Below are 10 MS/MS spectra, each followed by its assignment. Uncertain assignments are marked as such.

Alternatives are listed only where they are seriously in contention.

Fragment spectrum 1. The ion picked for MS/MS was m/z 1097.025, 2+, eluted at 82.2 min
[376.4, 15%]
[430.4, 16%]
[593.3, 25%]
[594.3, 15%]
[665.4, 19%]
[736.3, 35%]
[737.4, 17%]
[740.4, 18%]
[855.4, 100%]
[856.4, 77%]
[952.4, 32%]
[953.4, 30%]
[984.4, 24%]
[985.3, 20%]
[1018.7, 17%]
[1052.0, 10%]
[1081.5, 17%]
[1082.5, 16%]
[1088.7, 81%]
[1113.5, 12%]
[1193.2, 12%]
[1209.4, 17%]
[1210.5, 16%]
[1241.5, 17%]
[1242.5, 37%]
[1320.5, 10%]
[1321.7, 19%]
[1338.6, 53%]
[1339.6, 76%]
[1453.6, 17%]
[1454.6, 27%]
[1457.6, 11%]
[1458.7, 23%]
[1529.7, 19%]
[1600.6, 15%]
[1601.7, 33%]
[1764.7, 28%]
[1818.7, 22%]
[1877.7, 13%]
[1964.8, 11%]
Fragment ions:
- 376.4: y1
- 430.4: b2
- 593.3: b3
- 665.4: y3
- 736.3: y4
- 737.4: y4 13C
- 740.4: b4
- 855.4: b5
- 952.4: y6
- 984.4: b6
- 1081.5: y7
- 1209.4: y8
- 1210.5: y8 13C
- 1241.5: b8
- 1320.5: y9-H2O
- 1338.6: y9
- 1453.6: y10
- 1457.6: b10
- 1600.6: y11
Potential peptides:
* [TMT6plex]-SLYFDEQESEAC[Carbamidomethyl]EK[TMT6plex] - 0.99
Modified residues: a TMT 6/10/11-plex tag on the N-terminus, carbamidomethylation on C12 and a TMT 6/10/11-plex tag on K14
Molecular formula: C89[13C]8H147N19[15N]2O34S
Source protein: Ubiquitin carboxyl-terminal hydrolase 4 (Usp4, P35123)
Species: Mus musculus
Measured neutral mass: 2192.035 Da
Order not shown by the fragments: S1-L2, S9-E10, C12-E13

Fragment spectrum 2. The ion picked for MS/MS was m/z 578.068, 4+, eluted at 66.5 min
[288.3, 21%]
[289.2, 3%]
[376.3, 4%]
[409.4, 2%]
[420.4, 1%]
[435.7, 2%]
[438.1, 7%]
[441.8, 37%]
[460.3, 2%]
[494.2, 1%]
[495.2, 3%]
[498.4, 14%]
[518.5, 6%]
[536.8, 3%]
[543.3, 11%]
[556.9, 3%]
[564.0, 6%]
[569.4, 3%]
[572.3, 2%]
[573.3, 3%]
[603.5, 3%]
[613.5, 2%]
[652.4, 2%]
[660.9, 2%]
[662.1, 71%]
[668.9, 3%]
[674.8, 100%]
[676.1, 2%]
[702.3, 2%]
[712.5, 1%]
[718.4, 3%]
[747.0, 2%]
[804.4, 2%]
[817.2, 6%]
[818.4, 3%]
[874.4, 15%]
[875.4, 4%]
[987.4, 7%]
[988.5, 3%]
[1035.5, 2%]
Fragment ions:
- 288.3: y2
- 376.3: y8+++
- 441.8: y10+++
- 495.2: y7++
- 498.4: y12+++
- 564.0: y8++
- 573.3: b3
- 613.5: y9++
- 662.1: y10++
- 674.8: b15+++
- 702.3: b4
- 804.4: y13++
- 874.4: y6 or b6
- 987.4: b7
- 988.5: b7 13C
Potential peptides:
* [TMT6plex]-ETLEDGLPVHDGK[TMT6plex]GDIR - 0.99
Modified residues: a TMT 6/10/11-plex tag on the N-terminus and a TMT 6/10/11-plex tag on K13
Molecular formula: C94[13C]8H167N25[15N]2O33
Source protein: Heme oxygenase 2 (Hmox2, O70252)
Species: Mus musculus
Measured neutral mass: 2308.243 Da
Order not shown by the fragments: E1-L3, G6-L7, D11-D15, I16-R17

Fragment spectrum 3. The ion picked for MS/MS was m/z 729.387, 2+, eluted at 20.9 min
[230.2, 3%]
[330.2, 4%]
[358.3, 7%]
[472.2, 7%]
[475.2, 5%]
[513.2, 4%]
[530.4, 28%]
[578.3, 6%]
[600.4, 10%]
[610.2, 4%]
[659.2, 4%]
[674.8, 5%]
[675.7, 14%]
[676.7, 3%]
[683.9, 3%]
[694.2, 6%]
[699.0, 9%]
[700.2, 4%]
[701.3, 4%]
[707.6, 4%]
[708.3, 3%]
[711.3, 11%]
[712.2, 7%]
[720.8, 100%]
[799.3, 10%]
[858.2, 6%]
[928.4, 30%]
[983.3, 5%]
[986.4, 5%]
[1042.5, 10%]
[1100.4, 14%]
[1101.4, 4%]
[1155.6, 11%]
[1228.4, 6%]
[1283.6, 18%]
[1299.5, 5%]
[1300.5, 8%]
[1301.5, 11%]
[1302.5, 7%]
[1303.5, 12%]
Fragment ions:
- 358.3: b1
- 472.2: b2
- 513.2: y4-NH3
- 530.4: y4
- 600.4: b3
- 659.2: y5
- 711.3: b4-NH3
- 720.8: prec-H2O++
- 799.3: b5
- 928.4: b6
- 986.4: y8
- 1042.5: b7
- 1100.4: y9
- 1101.4: y9 13C
- 1155.6: b8
- 1283.6: b9
Potential peptides:
* [TMT6plex]-QNQQAENLQR - 0.99
Modified residues: a TMT 6/10/11-plex tag on the N-terminus
Molecular formula: C56[13C]4H101N20[15N]O21
Source protein: Suppressor of SWI4 1 homolog (Ppan, Q91YU8)
Species: Mus musculus
Measured neutral mass: 1456.759 Da
Order not shown by the fragments: Q4-A5

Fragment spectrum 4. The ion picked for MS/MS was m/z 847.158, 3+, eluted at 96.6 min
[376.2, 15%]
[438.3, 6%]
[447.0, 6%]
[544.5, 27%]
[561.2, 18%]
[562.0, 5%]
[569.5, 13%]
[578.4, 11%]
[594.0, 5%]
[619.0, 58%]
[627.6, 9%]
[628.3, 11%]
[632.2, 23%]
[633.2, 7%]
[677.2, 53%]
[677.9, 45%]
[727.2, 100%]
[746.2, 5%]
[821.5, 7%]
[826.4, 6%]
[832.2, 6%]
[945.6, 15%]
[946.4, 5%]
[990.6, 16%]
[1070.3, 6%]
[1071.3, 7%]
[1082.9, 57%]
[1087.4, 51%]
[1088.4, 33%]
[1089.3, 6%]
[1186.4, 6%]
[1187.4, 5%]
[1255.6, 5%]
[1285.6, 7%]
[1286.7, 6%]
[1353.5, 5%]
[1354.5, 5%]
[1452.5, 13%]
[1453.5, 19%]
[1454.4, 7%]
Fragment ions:
- 376.2: y1
- 447.0: y2
- 544.5: y9++
- 561.2: y3
- 562.0: y3 13C
- 578.4: b9++
- 594.0: y10++
- 619.0: b10-H2O++
- 628.3: b10++
- 632.2: y4
- 633.2: y4 13C
- 677.2: b11++
- 727.2: b12++ or y5-H2O
- 832.2: y6
- 945.6: b17-H2O++
- 1070.3: y9-NH3
- 1082.9: b20++
- 1087.4: y9
- 1088.4: y9 13C
- 1186.4: y10
- 1187.4: y10 13C
- 1285.6: y11
- 1286.7: y11 13C
- 1353.5: b11
- 1354.5: b11 13C
- 1452.5: b12
Potential peptides:
* [TMT6plex]-AANAIQQQTVVVPASSLANAK[TMT6plex] - 0.90
Modified residues: a TMT 6/10/11-plex tag on the N-terminus and a TMT 6/10/11-plex tag on K21
Molecular formula: C105[13C]8H193N29[15N]2O34
Measured neutral mass: 2538.452 Da
Order not shown by the fragments: A1-T9, P13-S15, S16-L17

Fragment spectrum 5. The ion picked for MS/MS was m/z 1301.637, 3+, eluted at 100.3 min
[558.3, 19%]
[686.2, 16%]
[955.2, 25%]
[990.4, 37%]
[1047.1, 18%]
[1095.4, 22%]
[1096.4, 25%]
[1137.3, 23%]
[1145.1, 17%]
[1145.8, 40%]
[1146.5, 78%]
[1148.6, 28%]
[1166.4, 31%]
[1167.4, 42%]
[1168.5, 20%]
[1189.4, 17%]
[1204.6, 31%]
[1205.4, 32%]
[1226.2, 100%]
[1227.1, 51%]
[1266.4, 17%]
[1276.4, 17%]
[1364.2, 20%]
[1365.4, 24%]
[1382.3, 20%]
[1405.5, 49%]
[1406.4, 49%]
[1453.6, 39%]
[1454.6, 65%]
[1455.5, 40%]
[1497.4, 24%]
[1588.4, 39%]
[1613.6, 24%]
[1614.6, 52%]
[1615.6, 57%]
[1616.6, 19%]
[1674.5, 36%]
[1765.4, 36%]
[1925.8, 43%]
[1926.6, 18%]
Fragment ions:
- 558.3: b3
- 686.2: b5
- 990.4: y15++
- 1095.4: y7
- 1145.8: y18++
- 1148.6: y8-H2O
- 1166.4: y8
- 1453.6: b11
- 1613.6: b12
Potential peptides:
* [TMT6plex]-SQIGASEFQEFC[Carbamidomethyl]PTILQQLDSQAC[Carbamidomethyl]TSENQK[TMT6plex] - 0.60
* something else - 0.40
Measured neutral mass: 3901.889 Da

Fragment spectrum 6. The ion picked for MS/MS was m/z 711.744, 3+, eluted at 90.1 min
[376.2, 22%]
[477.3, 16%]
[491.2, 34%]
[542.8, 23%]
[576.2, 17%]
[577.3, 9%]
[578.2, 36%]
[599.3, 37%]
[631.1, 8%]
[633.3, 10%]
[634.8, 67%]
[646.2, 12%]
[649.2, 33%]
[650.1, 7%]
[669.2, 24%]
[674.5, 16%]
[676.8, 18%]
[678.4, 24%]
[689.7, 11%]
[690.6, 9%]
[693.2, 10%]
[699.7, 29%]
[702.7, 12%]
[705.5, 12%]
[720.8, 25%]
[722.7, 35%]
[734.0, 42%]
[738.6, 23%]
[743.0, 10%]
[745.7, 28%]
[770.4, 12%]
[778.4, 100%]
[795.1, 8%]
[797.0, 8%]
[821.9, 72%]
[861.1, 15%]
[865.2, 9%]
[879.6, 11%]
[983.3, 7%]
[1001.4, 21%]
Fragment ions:
- 376.2: y1
- 491.2: y2
- 542.8: b8++
- 578.2: y3
- 599.3: b9++
- 631.1: y4-H2O
- 634.8: b10++
- 649.2: y4
- 650.1: y4 13C
- 678.4: b11++
- 689.7: y11++
- 734.0: b12-H2O++
- 743.0: b12++
- 778.4: y5 or b13++
- 821.9: b14++
- 865.2: y6
- 879.6: b15++
Potential peptides:
* [TMT6plex]-LQTLATNLLASEASDK[TMT6plex] - 0.90
Modified residues: a TMT 6/10/11-plex tag on the N-terminus and a TMT 6/10/11-plex tag on K16
Molecular formula: C87[13C]8H163N21[15N]2O31
Source protein: WD repeat-containing protein 7 (Wdr7, Q920I9)
Species: Mus musculus
Measured neutral mass: 2132.210 Da
Order not shown by the fragments: L1-A5, T6-L8

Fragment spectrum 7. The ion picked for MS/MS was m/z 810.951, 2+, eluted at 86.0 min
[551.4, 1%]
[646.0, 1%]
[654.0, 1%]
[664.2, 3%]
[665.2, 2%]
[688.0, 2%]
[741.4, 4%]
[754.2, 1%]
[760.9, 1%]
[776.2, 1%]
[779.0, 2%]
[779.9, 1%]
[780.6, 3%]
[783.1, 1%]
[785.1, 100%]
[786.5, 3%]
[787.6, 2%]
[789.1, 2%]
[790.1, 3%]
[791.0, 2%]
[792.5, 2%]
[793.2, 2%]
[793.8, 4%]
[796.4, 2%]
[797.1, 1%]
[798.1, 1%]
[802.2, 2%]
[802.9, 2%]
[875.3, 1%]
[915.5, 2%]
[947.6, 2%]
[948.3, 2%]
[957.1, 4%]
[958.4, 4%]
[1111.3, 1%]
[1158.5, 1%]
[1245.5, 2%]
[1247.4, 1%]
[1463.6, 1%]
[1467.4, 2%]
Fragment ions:
- 664.2: b4
- 802.2: prec-H2O++
Potential peptides:
* [TMT6plex]-FSSLPLGWETVR - 0.60
* something else - 0.40
Measured neutral mass: 1619.887 Da

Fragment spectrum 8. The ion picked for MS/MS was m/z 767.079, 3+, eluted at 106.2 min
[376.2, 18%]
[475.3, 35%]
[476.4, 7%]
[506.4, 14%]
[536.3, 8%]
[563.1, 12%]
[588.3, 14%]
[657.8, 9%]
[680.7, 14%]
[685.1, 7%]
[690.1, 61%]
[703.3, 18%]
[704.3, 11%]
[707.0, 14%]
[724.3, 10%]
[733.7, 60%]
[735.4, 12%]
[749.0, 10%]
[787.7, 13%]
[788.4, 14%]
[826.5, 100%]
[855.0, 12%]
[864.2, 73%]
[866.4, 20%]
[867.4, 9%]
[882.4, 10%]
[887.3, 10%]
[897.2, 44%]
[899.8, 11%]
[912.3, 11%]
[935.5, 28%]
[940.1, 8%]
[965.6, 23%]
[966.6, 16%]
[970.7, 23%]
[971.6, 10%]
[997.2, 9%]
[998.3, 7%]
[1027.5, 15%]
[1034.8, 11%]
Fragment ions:
- 376.2: y1
- 536.3: y2
- 588.3: b4
- 657.8: b11++
- 707.0: b12++
- 735.4: y11++ or b13++
- 882.4: b15++
- 887.3: y5
Potential peptides:
* [TMT6plex]-MGIGELDPSIAVGFFC[Carbamidomethyl]K[TMT6plex] - 0.90
Modified residues: a TMT 6/10/11-plex tag on the N-terminus, carbamidomethylation on C16 and a TMT 6/10/11-plex tag on K17
Molecular formula: C99[13C]8H169N21[15N]2O28S2
Source protein: Cysteine protease ATG4B (Atg4b, Q8BGE6)
Species: Mus musculus
Measured neutral mass: 2298.215 Da
Order not shown by the fragments: M1-G4, E5-A11, G13-F15

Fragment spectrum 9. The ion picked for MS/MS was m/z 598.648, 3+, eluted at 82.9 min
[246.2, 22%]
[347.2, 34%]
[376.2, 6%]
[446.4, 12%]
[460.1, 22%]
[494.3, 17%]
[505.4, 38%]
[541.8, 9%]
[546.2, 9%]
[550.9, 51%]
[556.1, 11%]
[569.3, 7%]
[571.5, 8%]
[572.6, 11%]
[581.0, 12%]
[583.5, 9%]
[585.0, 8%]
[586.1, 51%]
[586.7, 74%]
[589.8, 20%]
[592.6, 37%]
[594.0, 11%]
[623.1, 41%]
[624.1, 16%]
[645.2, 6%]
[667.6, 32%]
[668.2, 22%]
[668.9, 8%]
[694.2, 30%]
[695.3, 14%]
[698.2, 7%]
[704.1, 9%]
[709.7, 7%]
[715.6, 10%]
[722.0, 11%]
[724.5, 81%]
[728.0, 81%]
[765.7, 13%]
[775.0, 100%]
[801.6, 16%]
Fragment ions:
- 246.2: y2
- 347.2: y3
- 460.1: y4
- 494.3: b6++
- 541.8: b7-H2O++
- 550.9: b7++
- 569.3: b3
- 586.7: b8++
- 592.6: prec-H2O+++
- 623.1: y5
- 624.1: y5 13C
- 667.6: b9++
- 694.2: y6
- 695.3: y6 13C
- 698.2: b4
- 724.5: b10++
- 765.7: b11-H2O++
- 775.0: b11++
- 801.6: b12-H2O++
Potential peptides:
* [TMT6plex]-EPLEEC[Carbamidomethyl]LAYLTAR - 0.99
Modified residues: a TMT 6/10/11-plex tag on the N-terminus and carbamidomethylation on C6
Molecular formula: C76[13C]4H129N18[15N]O25S
Source protein: FAD synthase (Flad1, Q8R123)
Species: Mus musculus
Measured neutral mass: 1792.922 Da
Order not shown by the fragments: E1-L3, E5-C6, A12-R13

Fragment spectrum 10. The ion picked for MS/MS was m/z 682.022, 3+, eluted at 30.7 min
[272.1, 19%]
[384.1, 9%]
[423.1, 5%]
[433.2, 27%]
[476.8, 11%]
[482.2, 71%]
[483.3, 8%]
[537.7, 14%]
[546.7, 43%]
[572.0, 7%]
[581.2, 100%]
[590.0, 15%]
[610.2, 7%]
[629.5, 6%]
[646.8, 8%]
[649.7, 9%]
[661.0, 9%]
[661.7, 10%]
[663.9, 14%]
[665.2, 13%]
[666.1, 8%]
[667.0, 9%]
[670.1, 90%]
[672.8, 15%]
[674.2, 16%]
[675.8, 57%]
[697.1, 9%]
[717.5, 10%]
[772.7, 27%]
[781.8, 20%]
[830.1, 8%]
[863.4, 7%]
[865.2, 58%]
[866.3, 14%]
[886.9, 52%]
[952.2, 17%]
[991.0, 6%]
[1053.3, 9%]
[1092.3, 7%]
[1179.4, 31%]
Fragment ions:
- 272.1: y2
- 433.2: y8++
- 476.8: y9++
- 482.2: y4
- 483.3: y4 13C
- 537.7: b9-H2O++
- 546.7: b9++
- 581.2: b10-H2O++
- 590.0: b10++
- 610.2: y5
- 629.5: b11-H2O++
- 674.2: b12++
- 675.8: prec-H2O+++
- 697.1: y6
- 717.5: b13++
- 772.7: b14-H2O++
- 781.8: b14++
- 830.1: b15++
- 863.4: b7
- 865.2: y8
- 866.3: y8 13C
- 886.9: b16++
- 952.2: y9
- 991.0: b8
- 1053.3: y10
- 1092.3: b9
- 1179.4: b10
Potential peptides:
* [TMT6plex]-TPSSSSSQTSPASQPLPR - 0.90
Modified residues: a TMT 6/10/11-plex tag on the N-terminus
Molecular formula: C82[13C]4H143N24[15N]O32
Source protein: Adenomatous polyposis coli protein 2 (Apc2, Q9Z1K7)
Species: Mus musculus
Measured neutral mass: 2043.044 Da
Order not shown by the fragments: T1-S7, P11-A12, P17-R18

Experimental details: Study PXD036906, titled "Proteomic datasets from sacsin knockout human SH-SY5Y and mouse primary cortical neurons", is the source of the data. The sample derives from Mus musculus. Digestion of the proteins employed trypsin. Frag. method: CID. Low-resolution MS/MS; allow 0.5 m/z on fragment masses.